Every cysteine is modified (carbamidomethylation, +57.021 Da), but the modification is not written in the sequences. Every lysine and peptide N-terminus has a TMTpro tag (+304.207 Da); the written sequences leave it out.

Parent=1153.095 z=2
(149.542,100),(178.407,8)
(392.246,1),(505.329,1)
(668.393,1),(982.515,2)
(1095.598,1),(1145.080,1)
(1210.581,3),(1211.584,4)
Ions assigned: y11 = 1210.581, b1 = 392.246, b2 = 505.329, b3 = 668.393, b6 = 982.515, b7 = 1095.598, y11 iso1 = 1211.584
Sequences that fit:
* SLYAENLPGNVGEFTAYR (fairly high, 90%)
Modifications: only the fixed ones
Chemical formula: C98[13C]7H158N24[15N]2O32
Cleavages seen: 5 of 17
From protein: Leukocyte receptor cluster member 8 (LENG8, Q96PV6)
Position in protein: 649-666
Precursor neutral mass: 2304.175 Da

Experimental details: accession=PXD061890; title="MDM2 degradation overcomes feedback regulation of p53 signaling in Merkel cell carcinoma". Taxonomy: Homo sapiens. Cleaved with trypsin. The measurements used Orbitrap Fusion Lumos as the mass spectrometer and HCD for fragmentation.